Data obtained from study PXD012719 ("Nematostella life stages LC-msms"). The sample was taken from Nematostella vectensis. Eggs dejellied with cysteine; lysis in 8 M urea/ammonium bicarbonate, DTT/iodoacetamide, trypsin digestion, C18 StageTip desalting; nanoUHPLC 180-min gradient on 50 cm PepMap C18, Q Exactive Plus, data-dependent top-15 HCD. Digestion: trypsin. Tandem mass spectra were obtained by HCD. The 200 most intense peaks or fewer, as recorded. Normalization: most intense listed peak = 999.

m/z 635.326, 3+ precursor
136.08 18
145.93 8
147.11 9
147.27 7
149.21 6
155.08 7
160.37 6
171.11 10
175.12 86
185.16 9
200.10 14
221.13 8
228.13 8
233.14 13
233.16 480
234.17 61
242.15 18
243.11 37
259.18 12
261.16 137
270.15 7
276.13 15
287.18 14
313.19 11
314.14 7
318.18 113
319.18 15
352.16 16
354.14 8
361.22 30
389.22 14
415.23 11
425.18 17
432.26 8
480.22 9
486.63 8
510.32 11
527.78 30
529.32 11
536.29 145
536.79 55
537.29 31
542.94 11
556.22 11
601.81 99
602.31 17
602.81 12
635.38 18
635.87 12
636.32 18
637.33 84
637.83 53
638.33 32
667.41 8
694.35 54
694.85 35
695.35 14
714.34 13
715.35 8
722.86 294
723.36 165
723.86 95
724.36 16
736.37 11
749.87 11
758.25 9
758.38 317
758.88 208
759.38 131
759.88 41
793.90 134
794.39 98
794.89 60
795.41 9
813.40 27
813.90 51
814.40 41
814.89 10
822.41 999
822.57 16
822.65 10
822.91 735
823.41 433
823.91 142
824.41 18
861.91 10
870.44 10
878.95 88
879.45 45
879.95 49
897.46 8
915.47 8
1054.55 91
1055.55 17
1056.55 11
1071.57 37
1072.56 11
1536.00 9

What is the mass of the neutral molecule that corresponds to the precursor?
The expression (m/z − 1.00728) × 3 evaluates to 1902.956 Da.

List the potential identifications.
FLGAAGNAMPTSC[Carbamidomethyl]VPVRR
Confidence: almost certain
Runners-up: nothing close

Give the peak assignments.
175.12 -> y1, 1071.57 -> y9, 536.29 -> y9^2+, 601.81 -> y10^2+, 637.33 -> y11^2+, 694.35 -> y12^2+, 722.86 -> y13^2+, 758.38 -> y14^2+, 793.90 -> y15^2+, 822.41 -> y16^2+, 878.95 -> y17^2+, 261.16 -> b2, 318.18 -> b3, 389.22 -> b4, 510.32 -> y4-NH3, 1054.55 -> y9-NH3, 527.78 -> y9-NH3^2+, 714.34 -> y13-NH3^2+, 749.87 -> y14-NH3^2+, 813.40 -> y16-H2O^2+, 813.90 -> y16-NH3^2+, 870.44 -> y17-NH3^2+, 233.16 -> a2, 361.22 -> a4, 171.11 -> internal LG, 200.10 -> internal GAA, 242.15 -> internal LGA, 243.11 -> internal AGN, 313.19 -> internal LGAA, 314.14 -> internal AAGN, 234.17 -> a2 13C, 536.79 -> y9^2+ 13C, 537.29 -> y9^2+ 13C2, 602.31 -> y10^2+ 13C, 602.81 -> y10^2+ 13C2, 637.83 -> y11^2+ 13C, 638.33 -> y11^2+ 13C2, 694.85 -> y12^2+ 13C, 695.35 -> y12^2+ 13C2, 723.36 -> y13^2+ 13C, 723.86 -> y13^2+ 13C2, 724.36 -> y13^2+ 13C3, 758.88 -> y14^2+ 13C, 759.38 -> y14^2+ 13C2, 759.88 -> y14^2+ 13C3, 822.91 -> y16^2+ 13C, 823.41 -> y16^2+ 13C2, 823.91 -> y16^2+ 13C3, 879.45 -> y17^2+ 13C, 879.95 -> y17^2+ 13C2, 1055.55 -> y9-NH3 13C, 1056.55 -> y9-NH3 13C2